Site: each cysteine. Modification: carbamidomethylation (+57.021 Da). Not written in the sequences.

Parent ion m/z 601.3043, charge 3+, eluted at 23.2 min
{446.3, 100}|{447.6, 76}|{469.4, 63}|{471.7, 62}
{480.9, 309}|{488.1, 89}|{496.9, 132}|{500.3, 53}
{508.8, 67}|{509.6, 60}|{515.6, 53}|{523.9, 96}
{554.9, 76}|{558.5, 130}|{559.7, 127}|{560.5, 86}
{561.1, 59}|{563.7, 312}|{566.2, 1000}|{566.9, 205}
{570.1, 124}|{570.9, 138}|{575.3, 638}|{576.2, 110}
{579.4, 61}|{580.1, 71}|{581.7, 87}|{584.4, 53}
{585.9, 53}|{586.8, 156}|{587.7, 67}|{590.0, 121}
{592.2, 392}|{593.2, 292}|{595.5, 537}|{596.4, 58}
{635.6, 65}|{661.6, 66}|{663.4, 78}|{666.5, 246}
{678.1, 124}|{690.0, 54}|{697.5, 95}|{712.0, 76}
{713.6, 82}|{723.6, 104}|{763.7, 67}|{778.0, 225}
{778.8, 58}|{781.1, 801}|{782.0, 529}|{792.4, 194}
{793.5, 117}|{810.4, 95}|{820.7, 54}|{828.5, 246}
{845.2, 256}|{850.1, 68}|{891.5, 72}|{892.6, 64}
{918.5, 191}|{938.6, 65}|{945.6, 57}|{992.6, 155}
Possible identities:
* IKDNPEITVEDHYTK - 0.99
Modified residues: none
Elemental formula: C79H124N20O28
Calculated mass: 1800.8894 Da
Precursor mass error: +0.9 ppm
Intensity explained: 36%
Backbone bonds with an ion: 11 of 14
Observed mass: 1800.891 Da
Order not fixed by the main ion series: P5-E6, D11-Y13
Peak labels: y13^2 = 781.1, precursor-H2O^3 = 595.5, y14^3 = 563.7, y14^2 = 845.2, b14^2 = 828.5, y11^2 = 666.5, b13^2 = 778.0, y6 = 792.4, y8 or b9-H2O = 992.6, y8^2 or b9-H2O^2 = 496.9, y6+i = 793.5, y12^2 = 723.6, y7^2 = 446.3, b6 = 697.5, b7 = 810.4, y5 = 663.4, y7 = 891.5

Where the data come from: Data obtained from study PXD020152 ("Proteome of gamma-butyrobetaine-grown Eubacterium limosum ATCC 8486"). Origin (species): Eubacterium limosum. The sample: strain: ATCC 8486; genome: CP019962.1; material: cells; treatment: gamma-butyrobetaine as growth substrate; dose: 50 mM; medium: defined anaerobic low salt medium. Protease used: trypsin. Instrument | Orbitrap Fusion. MS2 resolution: low (0.5 m/z tolerance).